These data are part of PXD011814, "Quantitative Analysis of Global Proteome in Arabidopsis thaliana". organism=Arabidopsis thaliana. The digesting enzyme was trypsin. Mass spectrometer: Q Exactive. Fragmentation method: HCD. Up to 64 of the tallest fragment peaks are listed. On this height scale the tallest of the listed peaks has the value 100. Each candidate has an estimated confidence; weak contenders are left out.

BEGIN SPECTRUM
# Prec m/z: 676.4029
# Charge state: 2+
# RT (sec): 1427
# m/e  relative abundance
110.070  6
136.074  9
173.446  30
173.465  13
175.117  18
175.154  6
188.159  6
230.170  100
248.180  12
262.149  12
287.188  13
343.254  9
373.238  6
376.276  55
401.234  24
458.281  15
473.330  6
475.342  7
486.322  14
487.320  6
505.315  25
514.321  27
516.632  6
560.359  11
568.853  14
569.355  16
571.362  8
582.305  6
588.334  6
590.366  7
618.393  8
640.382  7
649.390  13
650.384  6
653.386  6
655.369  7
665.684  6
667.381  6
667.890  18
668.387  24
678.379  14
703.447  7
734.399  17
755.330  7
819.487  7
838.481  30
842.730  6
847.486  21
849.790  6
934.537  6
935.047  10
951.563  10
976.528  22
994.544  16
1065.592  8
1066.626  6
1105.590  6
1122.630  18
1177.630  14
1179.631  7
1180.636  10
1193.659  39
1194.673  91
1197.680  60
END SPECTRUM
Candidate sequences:
1) [TMT6plex]-GNLYGLEK[TMT6plex], probability 0.98
Formula: C56[13C]8H104N12[15N]2O17; Calculated mass: 1350.7913 Da; Precursor error: -0.0 ppm; Matched intensity: 44%; Cleavages seen: 6 of 7; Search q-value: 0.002; Order taken from the database: Y4-G5
Assigned peaks: 136.074 (imm Y); 230.170 (intact tag); 287.188 (b1); 373.238 (a2); 376.276 (y1); 401.234 (b2); 486.322 (a3); 505.315 (y2); 514.321 (b3); 618.393 (y3); 667.381 (prec-H2O^2+); 667.890 (prec-NH3^2+); 668.387 (prec-NH3^2+ iso1); 734.399 (b5); 819.487 (a6); 838.481 (y5); 847.486 (b6); 934.537 (y6-NH3); 951.563 (y6); 976.528 (b7); 1065.592 (y7)